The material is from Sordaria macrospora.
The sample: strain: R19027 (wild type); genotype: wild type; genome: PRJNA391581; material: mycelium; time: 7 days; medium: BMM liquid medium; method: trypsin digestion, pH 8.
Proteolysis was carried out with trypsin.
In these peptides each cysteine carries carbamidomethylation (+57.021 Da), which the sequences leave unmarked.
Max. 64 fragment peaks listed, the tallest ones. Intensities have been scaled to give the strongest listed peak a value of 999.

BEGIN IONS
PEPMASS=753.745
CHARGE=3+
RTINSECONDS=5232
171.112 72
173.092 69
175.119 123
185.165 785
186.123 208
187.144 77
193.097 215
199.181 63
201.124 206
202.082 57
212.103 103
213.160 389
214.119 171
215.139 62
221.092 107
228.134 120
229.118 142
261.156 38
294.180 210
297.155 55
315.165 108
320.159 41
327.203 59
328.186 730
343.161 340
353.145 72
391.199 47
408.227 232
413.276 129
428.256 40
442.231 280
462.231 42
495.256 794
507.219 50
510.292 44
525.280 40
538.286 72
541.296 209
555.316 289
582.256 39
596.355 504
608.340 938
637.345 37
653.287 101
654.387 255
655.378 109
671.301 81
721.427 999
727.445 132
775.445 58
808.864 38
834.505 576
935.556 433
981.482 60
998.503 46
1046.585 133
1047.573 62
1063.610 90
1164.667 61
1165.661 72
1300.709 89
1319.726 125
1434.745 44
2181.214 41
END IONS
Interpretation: VIDINVTADGPTQTLILSNFK
Confidence in the match: almost certain, 99%
Other possibilities: none close
Molecular formula: C101H167N25O33
Calculated mass: 2258.2158 Da
Explained intensity: 79%
Taxon: Sordaria macrospora
Measured neutral mass: 2258.213 Da
Peak assignments:
294.180,y2
408.227,y3
495.256,y4
608.340,y5
721.427,y6
834.505,y7
935.556,y8
1063.610,y9
1164.667,y10
213.160,b2
328.186,b3
555.316,b5
654.387,b6
998.503,b10
391.199,y3-NH3
1046.585,y9-NH3
1300.709,y12-H2O
538.286,b5-NH3
637.345,b6-NH3
981.482,b10-NH3
185.165,a2
173.092,internal TA
186.123,internal NV-CO
187.144,internal TL-CO
201.124,internal VT
202.082,internal SN
214.119,internal NV
215.139,internal TL
228.134,internal IN
229.118,internal ID
297.155,internal NVT-H2O
315.165,internal NVT
327.203,internal INV
343.161,internal DIN
442.231,internal DINV
462.231,internal LSNF
541.296,internal PTQTL
1165.661,y10 iso1